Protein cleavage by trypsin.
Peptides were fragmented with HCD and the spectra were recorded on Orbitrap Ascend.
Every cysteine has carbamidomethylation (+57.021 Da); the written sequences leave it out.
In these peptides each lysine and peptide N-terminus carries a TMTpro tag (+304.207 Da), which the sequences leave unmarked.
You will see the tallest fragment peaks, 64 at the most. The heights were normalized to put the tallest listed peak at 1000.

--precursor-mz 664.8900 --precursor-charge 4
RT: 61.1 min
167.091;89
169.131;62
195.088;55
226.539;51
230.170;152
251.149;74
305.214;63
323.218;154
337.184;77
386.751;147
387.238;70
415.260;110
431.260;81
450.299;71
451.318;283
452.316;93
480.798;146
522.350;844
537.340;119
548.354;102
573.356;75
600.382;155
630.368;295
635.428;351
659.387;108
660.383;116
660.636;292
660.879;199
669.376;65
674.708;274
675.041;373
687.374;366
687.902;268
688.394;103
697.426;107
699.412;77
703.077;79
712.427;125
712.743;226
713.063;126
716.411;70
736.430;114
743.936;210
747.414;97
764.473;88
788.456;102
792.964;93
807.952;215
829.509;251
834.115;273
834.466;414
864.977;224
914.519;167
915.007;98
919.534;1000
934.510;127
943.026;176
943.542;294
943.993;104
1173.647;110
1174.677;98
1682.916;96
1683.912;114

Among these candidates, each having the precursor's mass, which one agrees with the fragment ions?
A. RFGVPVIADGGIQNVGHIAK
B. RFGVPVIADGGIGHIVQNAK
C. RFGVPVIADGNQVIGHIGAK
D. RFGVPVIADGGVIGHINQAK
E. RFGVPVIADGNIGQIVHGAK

A.

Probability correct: 0.99
Peaks accounted for:
| m/z | ion |
|---|---|
| 451.318 | y1 |
| 522.350 | y2 |
| 635.428 | y3 |
| 386.751 | y4²⁺ |
| 829.509 | y5 |
| 415.260 | y5²⁺ |
| 699.412 | y11²⁺ |
| 764.473 | b4 |
| 431.260 | b5²⁺ |
| 480.798 | b6²⁺ |
| 537.340 | b7²⁺ |
| 630.368 | b9²⁺ |
| 743.936 | b12²⁺ |
| 807.952 | b13²⁺ |
| 864.977 | b14²⁺ |
| 914.519 | b15²⁺ |
| 943.026 | b16²⁺ |
| 674.708 | b17³⁺ |
| 934.510 | b16-NH3²⁺ |
| 660.383 | precursor-H2O⁴⁺ |
| 660.636 | precursor-NH3⁴⁺ |
| 305.214 | cleaved tag |
| 675.041 | b17³⁺ 13C |